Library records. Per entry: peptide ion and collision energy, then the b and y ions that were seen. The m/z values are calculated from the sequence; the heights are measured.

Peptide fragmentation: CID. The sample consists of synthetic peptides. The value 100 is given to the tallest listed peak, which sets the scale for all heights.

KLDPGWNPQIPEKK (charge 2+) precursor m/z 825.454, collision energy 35
242.186	1	b2
275.208	5	y2
357.213	34	b3
404.250	1	y3
406.208	1	b7^2+
420.253	1	y7^2+
454.266	2	b4
477.274	1	y8^2+
501.303	27	y4
511.287	2	b5
570.314	2	y9^2+
575.306	1	b10^2+
614.387	3	y5
647.351	34	y11^2+
688.354	2	b12^2+
697.367	10	b6
704.865	9	y12^2+
742.446	2	y6
752.401	4	b13^2+
761.407	27	y13^2+
811.410	9	b7
839.499	14	y7
908.462	4	b8
953.541	10	y8
1036.521	4	b9
1139.621	2	y9
1149.605	51	b10
1196.642	1	y10
1246.658	1	b11
1293.695	100	y11
1375.700	10	b12
1408.722	2	y12
1503.795	4	b13
1521.806	1	y13

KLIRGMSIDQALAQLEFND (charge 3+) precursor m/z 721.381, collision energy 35
242.186	1	b2
248.088	4	y2
256.189	1	b4^2+
350.220	1	b6^2+
355.270	1	b3
393.736	1	b7^2+
395.156	7	y3
450.278	3	b8^2+
507.792	7	b9^2+
511.371	1	b4
524.199	3	y4
568.393	1	b5
571.821	7	b10^2+
607.340	11	b11^2+
637.283	6	y5
663.882	25	b12^2+
699.400	32	b13^2+
699.433	32	b6
763.430	37	b14^2+
765.341	5	y6
786.465	1	b7
819.972	38	b15^2+
836.378	10	y7
884.493	100	b16^2+
899.549	1	b8
949.463	5	y8
958.027	58	b17^2+
1015.049	16	b18^2+
1017.520	3	y18^2+
1020.500	1	y9
1142.635	1	b10
1148.558	1	y10
1213.672	1	b11
1263.585	1	y11
1376.669	1	y12
1397.793	1	b13
1463.701	1	y13
1651.763	1	y15

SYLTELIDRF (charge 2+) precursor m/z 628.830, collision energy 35
251.103	11	b2
322.187	6	y2
332.195	1	y5^2+
364.187	7	b3
396.716	1	y6^2+
437.214	24	y3
447.240	3	y7^2+
465.234	6	b4
503.782	5	y8^2+
546.290	100	b9^2+
550.298	26	y4
585.314	1	y9^2+
594.277	6	b5
663.382	20	y5
707.361	10	b6
792.425	13	y6
820.445	10	b7
893.473	22	y7
935.472	3	b8
1006.557	14	y8
1091.573	32	b9

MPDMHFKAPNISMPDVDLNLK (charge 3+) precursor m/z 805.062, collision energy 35
229.101	1	b2
244.166	1	y4^2+
260.197	1	y2
344.127	4	b3
351.213	1	y6^2+
374.240	1	y3
380.151	1	b6^2+
408.727	1	y7^2+
444.199	1	b7^2+
457.253	11	y8^2+
475.168	2	b4
479.717	1	b8^2+
487.324	10	y4
522.773	3	y9^2+
528.244	2	b9^2+
566.289	1	y10^2+
585.265	4	b10^2+
602.351	4	y5
612.227	6	b5
641.807	21	b11^2+
685.323	20	b12^2+
701.419	8	y6
728.379	7	y13^2+
750.843	64	b13^2+
759.295	8	b6
763.898	5	y14^2+
816.446	4	y7
827.945	3	y15^2+
856.883	3	b15^2+
887.390	3	b7
901.479	11	y16^2+
906.417	1	b16^2+
913.499	100	y8
958.427	8	b8
963.931	14	b17^2+
970.009	8	y17^2+
1020.473	2	b18^2+
1035.529	7	y18^2+
1044.539	15	y9
1055.480	1	b9
1077.495	6	b19^2+
1093.043	10	y19^2+
1131.571	20	y10
1134.036	6	b20^2+
1141.569	7	y20^2+
1169.523	1	b10
1244.656	3	y11
1282.607	2	b11
1358.698	1	y12
1369.639	3	b12
1455.751	1	y13
1500.680	3	b13
1526.788	1	y14
1654.883	1	y15
1926.855	1	b17